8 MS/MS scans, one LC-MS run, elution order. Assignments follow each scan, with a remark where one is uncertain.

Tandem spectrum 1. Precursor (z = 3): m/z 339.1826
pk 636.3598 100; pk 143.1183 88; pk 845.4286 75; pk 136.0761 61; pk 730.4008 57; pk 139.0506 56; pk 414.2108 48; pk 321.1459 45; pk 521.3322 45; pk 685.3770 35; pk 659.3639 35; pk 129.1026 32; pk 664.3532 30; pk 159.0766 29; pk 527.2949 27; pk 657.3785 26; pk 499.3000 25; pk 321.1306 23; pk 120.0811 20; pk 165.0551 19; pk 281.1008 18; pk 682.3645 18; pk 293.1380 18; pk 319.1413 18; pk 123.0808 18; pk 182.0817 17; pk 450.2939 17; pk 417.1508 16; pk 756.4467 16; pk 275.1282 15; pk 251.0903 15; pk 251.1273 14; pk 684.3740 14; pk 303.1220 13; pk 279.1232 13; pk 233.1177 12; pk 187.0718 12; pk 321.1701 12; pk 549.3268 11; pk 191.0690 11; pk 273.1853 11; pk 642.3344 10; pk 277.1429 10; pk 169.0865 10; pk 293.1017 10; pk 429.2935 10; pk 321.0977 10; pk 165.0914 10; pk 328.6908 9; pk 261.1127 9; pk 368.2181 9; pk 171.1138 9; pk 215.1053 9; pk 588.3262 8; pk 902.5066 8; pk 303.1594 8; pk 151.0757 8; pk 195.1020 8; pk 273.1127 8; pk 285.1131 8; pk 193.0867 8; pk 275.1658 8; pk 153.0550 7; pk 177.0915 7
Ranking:
- AVDAARLHY: 0.98
Precursor error: +1.3 ppm
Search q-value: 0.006
Protein match: WASH complex subunit 4 (WASHC4, Q2M389)
Observed mass: 1014.526 Da
Residues the ladder does not order: A1-V2, R6-L7
Labelled peaks:
pk 636.3598 100 unassigned; pk 143.1183 88 a2; pk 845.4286 75 y7; pk 136.0761 61 imm. Y; pk 730.4008 57 y6; pk 139.0506 56 unassigned; pk 414.2108 48 y7-H2O 2+; pk 321.1459 45 unassigned; pk 521.3322 45 unassigned; pk 685.3770 35 unassigned; pk 659.3639 35 y5; pk 129.1026 32 unassigned; pk 664.3532 30 unassigned; pk 159.0766 29 unassigned; pk 527.2949 27 unassigned; pk 657.3785 26 unassigned; pk 499.3000 25 unassigned; pk 321.1306 23 unassigned; pk 120.0811 20 unassigned; pk 165.0551 19 unassigned; pk 281.1008 18 unassigned; pk 682.3645 18 unassigned; pk 293.1380 18 unassigned; pk 319.1413 18 y2; pk 123.0808 18 unassigned; pk 182.0817 17 y1; pk 450.2939 17 unassigned; pk 417.1508 16 unassigned; pk 756.4467 16 unassigned; pk 275.1282 15 unassigned; pk 251.0903 15 unassigned; pk 251.1273 14 unassigned; pk 684.3740 14 unassigned; pk 303.1220 13 unassigned; pk 279.1232 13 unassigned; pk 233.1177 12 unassigned; pk 187.0718 12 unassigned; pk 321.1701 12 unassigned; pk 549.3268 11 unassigned; pk 191.0690 11 unassigned; pk 273.1853 11 unassigned; pk 642.3344 10 y5-NH3; pk 277.1429 10 unassigned; pk 169.0865 10 unassigned; pk 293.1017 10 unassigned; pk 429.2935 10 unassigned; pk 321.0977 10 unassigned; pk 165.0914 10 unassigned; pk 328.6908 9 unassigned; pk 261.1127 9 unassigned; pk 368.2181 9 unassigned; pk 171.1138 9 b2; pk 215.1053 9 unassigned; pk 588.3262 8 y4; pk 902.5066 8 unassigned; pk 303.1594 8 unassigned; pk 151.0757 8 unassigned; pk 195.1020 8 unassigned; pk 273.1127 8 unassigned; pk 285.1131 8 unassigned; pk 193.0867 8 unassigned; pk 275.1658 8 unassigned; pk 153.0550 7 unassigned; pk 177.0915 7 unassigned

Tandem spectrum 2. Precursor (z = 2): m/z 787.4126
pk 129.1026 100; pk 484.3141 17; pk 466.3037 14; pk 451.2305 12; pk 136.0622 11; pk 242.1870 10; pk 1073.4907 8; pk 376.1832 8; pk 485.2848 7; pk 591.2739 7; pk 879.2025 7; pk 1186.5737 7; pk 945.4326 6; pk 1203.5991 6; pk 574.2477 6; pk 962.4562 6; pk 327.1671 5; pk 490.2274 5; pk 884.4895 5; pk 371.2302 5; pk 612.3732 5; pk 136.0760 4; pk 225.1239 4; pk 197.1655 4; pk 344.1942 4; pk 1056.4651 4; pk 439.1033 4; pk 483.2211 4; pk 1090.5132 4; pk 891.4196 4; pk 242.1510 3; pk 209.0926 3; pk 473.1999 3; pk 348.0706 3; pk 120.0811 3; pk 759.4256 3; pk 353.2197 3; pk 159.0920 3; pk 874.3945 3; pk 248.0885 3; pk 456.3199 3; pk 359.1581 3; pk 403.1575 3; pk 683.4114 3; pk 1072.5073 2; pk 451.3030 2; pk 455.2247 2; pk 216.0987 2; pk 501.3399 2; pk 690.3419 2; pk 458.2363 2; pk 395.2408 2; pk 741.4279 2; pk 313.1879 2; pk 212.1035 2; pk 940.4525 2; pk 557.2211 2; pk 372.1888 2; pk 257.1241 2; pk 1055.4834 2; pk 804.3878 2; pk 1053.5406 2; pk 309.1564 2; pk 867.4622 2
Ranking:
- [+42.0106]-SLKLQASNVTNKND: 0.99
Precursor error: -0.1 ppm
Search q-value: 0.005
Protein match: RNA-binding protein Raly (RALY, Q9UKM9)
Observed mass: 1572.811 Da
Residues the ladder does not order: S1-K3, N13-D14
Labelled peaks:
pk 129.1026 100 unassigned; pk 484.3141 17 b4; pk 466.3037 14 b4-H2O; pk 451.2305 12 unassigned; pk 136.0622 11 unassigned; pk 242.1870 10 unassigned; pk 1073.4907 8 y10-NH3; pk 376.1832 8 y3; pk 485.2848 7 unassigned; pk 591.2739 7 y5; pk 879.2025 7 unassigned; pk 1186.5737 7 y11-NH3; pk 945.4326 6 y9-NH3; pk 1203.5991 6 y11; pk 574.2477 6 y5-NH3; pk 962.4562 6 y9; pk 327.1671 5 unassigned; pk 490.2274 5 y4; pk 884.4895 5 b8; pk 371.2302 5 b3; pk 612.3732 5 b5; pk 136.0760 4 unassigned; pk 225.1239 4 b2-H2O; pk 197.1655 4 unassigned; pk 344.1942 4 TNK internal; pk 1056.4651 4 unassigned; pk 439.1033 4 unassigned; pk 483.2211 4 unassigned; pk 1090.5132 4 y10; pk 891.4196 4 y8; pk 242.1510 3 unassigned; pk 209.0926 3 unassigned; pk 473.1999 3 y4-NH3; pk 348.0706 3 unassigned; pk 120.0811 3 unassigned; pk 759.4256 3 unassigned; pk 353.2197 3 b3-H2O; pk 159.0920 3 unassigned; pk 874.3945 3 y8-NH3; pk 248.0885 3 y2; pk 456.3199 3 a4; pk 359.1581 3 y3-NH3; pk 403.1575 3 unassigned; pk 683.4114 3 b6; pk 1072.5073 2 y10-H2O; pk 451.3030 2 unassigned; pk 455.2247 2 unassigned; pk 216.0987 2 unassigned; pk 501.3399 2 unassigned; pk 690.3419 2 y6; pk 458.2363 2 TNKN internal; pk 395.2408 2 unassigned; pk 741.4279 2 unassigned; pk 313.1879 2 LQA internal; pk 212.1035 2 unassigned; pk 940.4525 2 unassigned; pk 557.2211 2 unassigned; pk 372.1888 2 ASNV internal; pk 257.1241 2 unassigned; pk 1055.4834 2 unassigned; pk 804.3878 2 y7; pk 1053.5406 2 unassigned; pk 309.1564 2 unassigned; pk 867.4622 2 b8-NH3

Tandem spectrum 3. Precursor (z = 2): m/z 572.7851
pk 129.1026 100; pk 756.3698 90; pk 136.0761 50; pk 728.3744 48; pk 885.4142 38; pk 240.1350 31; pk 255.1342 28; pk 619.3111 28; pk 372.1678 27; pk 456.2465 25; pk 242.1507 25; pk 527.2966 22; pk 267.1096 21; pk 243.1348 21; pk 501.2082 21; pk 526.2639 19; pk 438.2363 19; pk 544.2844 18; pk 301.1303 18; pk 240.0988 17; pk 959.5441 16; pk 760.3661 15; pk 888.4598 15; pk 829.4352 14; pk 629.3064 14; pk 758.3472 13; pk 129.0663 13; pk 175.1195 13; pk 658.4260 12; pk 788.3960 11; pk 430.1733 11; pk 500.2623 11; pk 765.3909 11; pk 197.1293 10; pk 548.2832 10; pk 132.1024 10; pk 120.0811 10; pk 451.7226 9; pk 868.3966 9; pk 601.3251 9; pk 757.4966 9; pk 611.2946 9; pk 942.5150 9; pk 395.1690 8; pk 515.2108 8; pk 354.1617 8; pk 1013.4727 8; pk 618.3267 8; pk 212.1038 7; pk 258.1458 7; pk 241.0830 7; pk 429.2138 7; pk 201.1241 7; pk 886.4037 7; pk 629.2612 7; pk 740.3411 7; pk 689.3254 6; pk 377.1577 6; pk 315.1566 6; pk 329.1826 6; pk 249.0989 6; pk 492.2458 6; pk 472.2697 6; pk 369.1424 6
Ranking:
- DVGALYHEQL: 0.85
- none of these: 0.15
Precursor error: -0.3 ppm
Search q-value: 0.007
Protein match: Small subunit processome component 20 homolog (UTP20, O75691)
Observed mass: 1143.556 Da
Residues the ladder does not order: D1-L5
Labelled peaks:
pk 129.1026 100 unassigned; pk 756.3698 90 b7; pk 136.0761 50 imm. Y; pk 728.3744 48 a7; pk 885.4142 38 b8; pk 240.1350 31 unassigned; pk 255.1342 28 unassigned; pk 619.3111 28 b6; pk 372.1678 27 unassigned; pk 456.2465 25 b5; pk 242.1507 25 y2-H2O; pk 527.2966 22 unassigned; pk 267.1096 21 unassigned; pk 243.1348 21 y2-NH3; pk 501.2082 21 unassigned; pk 526.2639 19 y4; pk 438.2363 19 b5-H2O; pk 544.2844 18 unassigned; pk 301.1303 18 unassigned; pk 240.0988 17 unassigned; pk 959.5441 16 unassigned; pk 760.3661 15 unassigned; pk 888.4598 15 unassigned; pk 829.4352 14 unassigned; pk 629.3064 14 unassigned; pk 758.3472 13 unassigned; pk 129.0663 13 unassigned; pk 175.1195 13 unassigned; pk 658.4260 12 unassigned; pk 788.3960 11 unassigned; pk 430.1733 11 YHE internal; pk 500.2623 11 unassigned; pk 765.3909 11 unassigned; pk 197.1293 10 unassigned; pk 548.2832 10 unassigned; pk 132.1024 10 y1; pk 120.0811 10 unassigned; pk 451.7226 9 unassigned; pk 868.3966 9 unassigned; pk 601.3251 9 unassigned; pk 757.4966 9 unassigned; pk 611.2946 9 unassigned; pk 942.5150 9 unassigned; pk 395.1690 8 HEQ internal; pk 515.2108 8 unassigned; pk 354.1617 8 unassigned; pk 1013.4727 8 b9; pk 618.3267 8 unassigned; pk 212.1038 7 unassigned; pk 258.1458 7 unassigned; pk 241.0830 7 unassigned; pk 429.2138 7 unassigned; pk 201.1241 7 unassigned; pk 886.4037 7 unassigned; pk 629.2612 7 unassigned; pk 740.3411 7 unassigned; pk 689.3254 6 y5; pk 377.1577 6 HEQ-H2O internal; pk 315.1566 6 unassigned; pk 329.1826 6 unassigned; pk 249.0989 6 unassigned; pk 492.2458 6 unassigned; pk 472.2697 6 unassigned; pk 369.1424 6 unassigned

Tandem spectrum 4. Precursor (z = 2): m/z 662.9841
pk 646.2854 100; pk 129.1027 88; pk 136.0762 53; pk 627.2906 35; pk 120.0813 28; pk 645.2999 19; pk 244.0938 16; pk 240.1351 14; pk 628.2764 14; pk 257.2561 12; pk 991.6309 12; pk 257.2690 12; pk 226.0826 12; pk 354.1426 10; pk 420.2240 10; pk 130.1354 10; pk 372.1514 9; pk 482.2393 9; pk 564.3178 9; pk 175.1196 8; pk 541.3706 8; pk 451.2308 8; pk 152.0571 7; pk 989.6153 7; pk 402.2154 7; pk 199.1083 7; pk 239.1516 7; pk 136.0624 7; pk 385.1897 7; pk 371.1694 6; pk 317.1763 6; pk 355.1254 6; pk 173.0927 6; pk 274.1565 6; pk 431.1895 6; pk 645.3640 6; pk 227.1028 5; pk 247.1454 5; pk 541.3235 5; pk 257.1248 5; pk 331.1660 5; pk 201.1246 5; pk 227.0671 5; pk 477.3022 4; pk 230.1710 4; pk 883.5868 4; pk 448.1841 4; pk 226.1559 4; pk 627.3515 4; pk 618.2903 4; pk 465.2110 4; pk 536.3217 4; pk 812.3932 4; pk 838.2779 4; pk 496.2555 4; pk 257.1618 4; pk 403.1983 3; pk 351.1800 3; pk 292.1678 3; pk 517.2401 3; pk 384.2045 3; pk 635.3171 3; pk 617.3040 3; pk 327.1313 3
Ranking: none found
Observed mass: 1323.954 Da

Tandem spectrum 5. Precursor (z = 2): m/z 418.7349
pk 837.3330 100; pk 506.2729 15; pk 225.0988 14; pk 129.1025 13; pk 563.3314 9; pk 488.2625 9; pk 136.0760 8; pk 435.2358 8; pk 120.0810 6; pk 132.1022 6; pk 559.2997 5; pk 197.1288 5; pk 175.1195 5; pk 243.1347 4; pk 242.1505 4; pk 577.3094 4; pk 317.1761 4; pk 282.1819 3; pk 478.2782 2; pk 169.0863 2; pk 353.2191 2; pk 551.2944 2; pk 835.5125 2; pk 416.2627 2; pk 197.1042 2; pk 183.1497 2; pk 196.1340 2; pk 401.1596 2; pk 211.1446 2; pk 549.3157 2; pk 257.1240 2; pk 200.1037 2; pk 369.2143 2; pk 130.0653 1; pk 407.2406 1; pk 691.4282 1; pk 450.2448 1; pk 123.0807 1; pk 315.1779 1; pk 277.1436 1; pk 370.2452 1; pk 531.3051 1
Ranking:
- HSPLAAQL: 0.95
Precursor error: +0.1 ppm
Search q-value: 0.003
Protein match: Helicase MOV-10 (MOV10, Q9HCE1)
Observed mass: 835.455 Da
Residues the ladder does not order: H1-S2, P3-L4
Labelled peaks:
pk 837.3330 100 unassigned; pk 506.2729 15 b5; pk 225.0988 14 b2; pk 129.1025 13 unassigned; pk 563.3314 9 unassigned; pk 488.2625 9 b5-H2O; pk 136.0760 8 unassigned; pk 435.2358 8 b4; pk 120.0810 6 unassigned; pk 132.1022 6 y1; pk 559.2997 5 b6-H2O; pk 197.1288 5 unassigned; pk 175.1195 5 unassigned; pk 243.1347 4 y2-NH3; pk 242.1505 4 y2-H2O; pk 577.3094 4 b6; pk 317.1761 4 unassigned; pk 282.1819 3 PLA internal; pk 478.2782 2 a5; pk 169.0863 2 unassigned; pk 353.2191 2 PLAA internal; pk 551.2944 2 unassigned; pk 835.5125 2 unassigned; pk 416.2627 2 unassigned; pk 197.1042 2 a2; pk 183.1497 2 unassigned; pk 196.1340 2 unassigned; pk 401.1596 2 unassigned; pk 211.1446 2 unassigned; pk 549.3157 2 a6; pk 257.1240 2 unassigned; pk 200.1037 2 unassigned; pk 369.2143 2 SPLA internal; pk 130.0653 1 unassigned; pk 407.2406 1 a4; pk 691.4282 1 unassigned; pk 450.2448 1 unassigned; pk 123.0807 1 unassigned; pk 315.1779 1 unassigned; pk 277.1436 1 unassigned; pk 370.2452 1 unassigned; pk 531.3051 1 unassigned

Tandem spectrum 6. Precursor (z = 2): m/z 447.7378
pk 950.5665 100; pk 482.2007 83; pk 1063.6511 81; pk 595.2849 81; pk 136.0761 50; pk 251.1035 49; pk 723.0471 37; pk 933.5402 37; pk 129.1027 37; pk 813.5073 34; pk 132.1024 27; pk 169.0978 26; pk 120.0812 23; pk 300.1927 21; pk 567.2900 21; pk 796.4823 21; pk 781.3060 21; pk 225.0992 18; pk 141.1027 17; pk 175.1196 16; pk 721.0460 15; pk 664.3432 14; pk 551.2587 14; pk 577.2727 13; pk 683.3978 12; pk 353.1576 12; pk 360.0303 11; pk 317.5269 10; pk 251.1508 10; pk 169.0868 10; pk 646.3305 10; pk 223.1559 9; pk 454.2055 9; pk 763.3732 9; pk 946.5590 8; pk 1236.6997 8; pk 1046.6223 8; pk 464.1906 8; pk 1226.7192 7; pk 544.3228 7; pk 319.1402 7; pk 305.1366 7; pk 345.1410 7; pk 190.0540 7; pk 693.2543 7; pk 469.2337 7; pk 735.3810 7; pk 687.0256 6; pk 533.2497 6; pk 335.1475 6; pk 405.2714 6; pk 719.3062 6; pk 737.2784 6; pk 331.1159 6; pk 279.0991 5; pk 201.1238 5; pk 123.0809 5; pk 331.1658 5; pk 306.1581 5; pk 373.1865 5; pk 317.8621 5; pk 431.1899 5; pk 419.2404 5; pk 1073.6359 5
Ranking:
- HSQELPAI: 0.85
- none of these: 0.15
Precursor error: +0.4 ppm
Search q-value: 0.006
Protein match: Condensin complex subunit 1 (NCAPD2, Q15021)
Observed mass: 893.461 Da
Residues the ladder does not order: H1-S2, P6-A7
Labelled peaks:
pk 950.5665 100 unassigned; pk 482.2007 83 b4; pk 1063.6511 81 unassigned; pk 595.2849 81 b5; pk 136.0761 50 unassigned; pk 251.1035 49 unassigned; pk 723.0471 37 unassigned; pk 933.5402 37 unassigned; pk 129.1027 37 unassigned; pk 813.5073 34 unassigned; pk 132.1024 27 y1; pk 169.0978 26 unassigned; pk 120.0812 23 unassigned; pk 300.1927 21 y3; pk 567.2900 21 a5; pk 796.4823 21 unassigned; pk 781.3060 21 unassigned; pk 225.0992 18 b2; pk 141.1027 17 unassigned; pk 175.1196 16 unassigned; pk 721.0460 15 unassigned; pk 664.3432 14 unassigned; pk 551.2587 14 unassigned; pk 577.2727 13 b5-H2O; pk 683.3978 12 unassigned; pk 353.1576 12 b3; pk 360.0303 11 unassigned; pk 317.5269 10 unassigned; pk 251.1508 10 unassigned; pk 169.0868 10 unassigned; pk 646.3305 10 unassigned; pk 223.1559 9 unassigned; pk 454.2055 9 a4; pk 763.3732 9 b7; pk 946.5590 8 unassigned; pk 1236.6997 8 unassigned; pk 1046.6223 8 unassigned; pk 464.1906 8 b4-H2O; pk 1226.7192 7 unassigned; pk 544.3228 7 unassigned; pk 319.1402 7 unassigned; pk 305.1366 7 unassigned; pk 345.1410 7 SQE internal; pk 190.0540 7 unassigned; pk 693.2543 7 unassigned; pk 469.2337 7 unassigned; pk 735.3810 7 a7; pk 687.0256 6 unassigned; pk 533.2497 6 unassigned; pk 335.1475 6 b3-H2O; pk 405.2714 6 unassigned; pk 719.3062 6 unassigned; pk 737.2784 6 unassigned; pk 331.1159 6 unassigned; pk 279.0991 5 unassigned; pk 201.1238 5 unassigned; pk 123.0809 5 unassigned; pk 331.1658 5 unassigned; pk 306.1581 5 unassigned; pk 373.1865 5 b7-H2O 2+; pk 317.8621 5 unassigned; pk 431.1899 5 unassigned; pk 419.2404 5 unassigned; pk 1073.6359 5 unassigned

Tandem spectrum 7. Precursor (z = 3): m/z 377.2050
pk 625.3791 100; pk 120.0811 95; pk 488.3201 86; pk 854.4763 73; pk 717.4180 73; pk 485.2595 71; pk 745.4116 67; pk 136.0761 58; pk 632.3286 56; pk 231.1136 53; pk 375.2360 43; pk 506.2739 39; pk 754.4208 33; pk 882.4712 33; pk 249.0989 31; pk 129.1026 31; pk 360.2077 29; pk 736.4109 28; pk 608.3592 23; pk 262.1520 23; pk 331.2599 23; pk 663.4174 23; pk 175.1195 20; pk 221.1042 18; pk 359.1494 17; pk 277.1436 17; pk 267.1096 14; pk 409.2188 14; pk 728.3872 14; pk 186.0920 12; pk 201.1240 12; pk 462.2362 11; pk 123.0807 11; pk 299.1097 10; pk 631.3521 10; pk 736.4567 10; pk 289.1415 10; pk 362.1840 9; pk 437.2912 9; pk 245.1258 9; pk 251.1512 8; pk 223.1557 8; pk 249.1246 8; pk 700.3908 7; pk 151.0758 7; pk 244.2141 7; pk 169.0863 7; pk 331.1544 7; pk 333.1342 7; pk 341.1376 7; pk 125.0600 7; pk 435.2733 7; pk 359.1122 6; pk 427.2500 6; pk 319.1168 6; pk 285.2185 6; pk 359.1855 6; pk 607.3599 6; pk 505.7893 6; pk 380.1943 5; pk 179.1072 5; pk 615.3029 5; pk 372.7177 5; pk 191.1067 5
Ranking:
- EFVEHLISR: 0.99
Precursor error: +0.4 ppm
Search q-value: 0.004
Protein match: F-box/WD repeat-containing protein 11 (FBXW11, Q9UKB1)
Observed mass: 1128.593 Da
Residues the ladder does not order: E1-F2
Labelled peaks:
pk 625.3791 100 y5; pk 120.0811 95 imm. F; pk 488.3201 86 y4; pk 854.4763 73 unassigned; pk 717.4180 73 unassigned; pk 485.2595 71 unassigned; pk 745.4116 67 unassigned; pk 136.0761 58 unassigned; pk 632.3286 56 unassigned; pk 231.1136 53 unassigned; pk 375.2360 43 y3; pk 506.2739 39 unassigned; pk 754.4208 33 y6; pk 882.4712 33 unassigned; pk 249.0989 31 unassigned; pk 129.1026 31 unassigned; pk 360.2077 29 unassigned; pk 736.4109 28 y6-H2O; pk 608.3592 23 y5-NH3; pk 262.1520 23 y2; pk 331.2599 23 unassigned; pk 663.4174 23 unassigned; pk 175.1195 20 y1; pk 221.1042 18 unassigned; pk 359.1494 17 unassigned; pk 277.1436 17 unassigned; pk 267.1096 14 unassigned; pk 409.2188 14 unassigned; pk 728.3872 14 unassigned; pk 186.0920 12 unassigned; pk 201.1240 12 unassigned; pk 462.2362 11 unassigned; pk 123.0807 11 unassigned; pk 299.1097 10 unassigned; pk 631.3521 10 unassigned; pk 736.4567 10 unassigned; pk 289.1415 10 unassigned; pk 362.1840 9 EHL-H2O internal; pk 437.2912 9 unassigned; pk 245.1258 9 y2-NH3; pk 251.1512 8 unassigned; pk 223.1557 8 unassigned; pk 249.1246 8 a2; pk 700.3908 7 unassigned; pk 151.0758 7 unassigned; pk 244.2141 7 unassigned; pk 169.0863 7 unassigned; pk 331.1544 7 unassigned; pk 333.1342 7 unassigned; pk 341.1376 7 unassigned; pk 125.0600 7 unassigned; pk 435.2733 7 unassigned; pk 359.1122 6 unassigned; pk 427.2500 6 y7 2+; pk 319.1168 6 unassigned; pk 285.2185 6 unassigned; pk 359.1855 6 unassigned; pk 607.3599 6 unassigned; pk 505.7893 6 unassigned; pk 380.1943 5 EHL internal; pk 179.1072 5 unassigned; pk 615.3029 5 unassigned; pk 372.7177 5 unassigned; pk 191.1067 5 unassigned

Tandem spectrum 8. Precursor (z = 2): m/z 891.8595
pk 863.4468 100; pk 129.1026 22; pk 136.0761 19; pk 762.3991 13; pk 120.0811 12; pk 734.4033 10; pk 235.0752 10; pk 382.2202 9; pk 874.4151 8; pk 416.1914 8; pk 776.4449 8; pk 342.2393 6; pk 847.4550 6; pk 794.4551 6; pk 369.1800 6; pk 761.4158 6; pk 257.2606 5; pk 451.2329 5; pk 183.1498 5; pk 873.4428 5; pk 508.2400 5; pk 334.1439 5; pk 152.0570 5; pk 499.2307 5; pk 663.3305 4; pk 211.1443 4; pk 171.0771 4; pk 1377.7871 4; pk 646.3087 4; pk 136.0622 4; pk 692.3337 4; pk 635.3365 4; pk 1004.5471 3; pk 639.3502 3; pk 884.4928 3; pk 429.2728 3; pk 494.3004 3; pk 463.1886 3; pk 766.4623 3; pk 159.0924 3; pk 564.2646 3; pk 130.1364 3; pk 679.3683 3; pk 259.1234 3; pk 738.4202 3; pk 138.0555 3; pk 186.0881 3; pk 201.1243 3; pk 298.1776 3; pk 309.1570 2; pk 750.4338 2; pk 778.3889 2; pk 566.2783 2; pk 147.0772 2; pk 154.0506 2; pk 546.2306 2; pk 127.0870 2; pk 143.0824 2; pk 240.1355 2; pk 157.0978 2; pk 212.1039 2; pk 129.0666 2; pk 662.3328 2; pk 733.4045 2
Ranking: none found
Observed mass: 1781.704 Da

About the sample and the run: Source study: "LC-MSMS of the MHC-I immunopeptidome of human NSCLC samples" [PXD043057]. The specimen is from Homo sapiens. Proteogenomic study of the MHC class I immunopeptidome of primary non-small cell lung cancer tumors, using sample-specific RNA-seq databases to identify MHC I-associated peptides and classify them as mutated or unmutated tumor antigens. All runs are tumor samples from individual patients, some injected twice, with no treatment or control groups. Sample conditions: material: lung tumor tissue; clinical group: non-small cell lung carcinoma; extract: MHC class I immunoprecipitation (W6/32), eluted peptides. Keep in mind that nobody digested this sample with a protease before measuring it. Which instrument? orbitrap.